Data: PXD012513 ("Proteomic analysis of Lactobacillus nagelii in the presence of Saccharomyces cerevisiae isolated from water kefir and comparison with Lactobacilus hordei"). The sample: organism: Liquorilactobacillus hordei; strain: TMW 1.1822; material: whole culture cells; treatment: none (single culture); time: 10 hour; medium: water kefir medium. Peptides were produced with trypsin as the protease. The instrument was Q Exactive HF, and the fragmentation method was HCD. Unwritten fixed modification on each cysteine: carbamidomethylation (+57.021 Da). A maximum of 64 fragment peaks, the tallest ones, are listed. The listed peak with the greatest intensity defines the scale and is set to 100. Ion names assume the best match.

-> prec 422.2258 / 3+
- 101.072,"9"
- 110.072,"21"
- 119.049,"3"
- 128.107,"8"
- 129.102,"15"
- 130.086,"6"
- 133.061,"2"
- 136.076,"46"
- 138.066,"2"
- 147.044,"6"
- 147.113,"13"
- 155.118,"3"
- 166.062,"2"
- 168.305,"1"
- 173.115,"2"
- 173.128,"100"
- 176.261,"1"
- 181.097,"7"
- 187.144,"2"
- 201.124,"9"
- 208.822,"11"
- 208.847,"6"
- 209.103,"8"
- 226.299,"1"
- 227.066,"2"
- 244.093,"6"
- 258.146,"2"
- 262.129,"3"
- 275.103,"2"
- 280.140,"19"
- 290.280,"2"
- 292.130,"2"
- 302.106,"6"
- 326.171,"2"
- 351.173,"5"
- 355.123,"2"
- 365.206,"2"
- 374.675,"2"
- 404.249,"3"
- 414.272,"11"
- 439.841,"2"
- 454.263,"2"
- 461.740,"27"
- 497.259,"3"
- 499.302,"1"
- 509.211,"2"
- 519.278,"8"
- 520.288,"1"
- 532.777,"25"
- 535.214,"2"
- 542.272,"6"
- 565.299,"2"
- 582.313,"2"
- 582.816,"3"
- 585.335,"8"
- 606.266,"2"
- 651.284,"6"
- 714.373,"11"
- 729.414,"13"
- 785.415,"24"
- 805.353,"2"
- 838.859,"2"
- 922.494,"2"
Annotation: 147.11 -> y1 +K, 414.27 -> y4 +PGI, 585.34 -> y6 +GN, 714.37 -> y7 +E, 785.42 -> y8 +A, 461.74 -> y9++ +H, 497.26 -> y10++ +A, 532.78 -> y11++ +A, 582.31 -> y12++ +V, 201.12 -> b2 +TV, 129.10 -> y1-H2O, 130.09 -> y1-NH3, 173.13 -> a2, 209.10 -> internal-AH, 280.14 -> internal-AAH, 110.07 -> imm H, 582.82 -> y12++ iso1
Call: TVAAHAEGNPGIK [0.99]
Modifications: none
Elemental formula: C54H89N17O18
Error: -1.2 ppm
Intensity explained: 60%
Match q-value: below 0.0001
Protein: Amidohydrolase (BSQ49_05870, A0A3S6QP13)
Position in protein: 214-226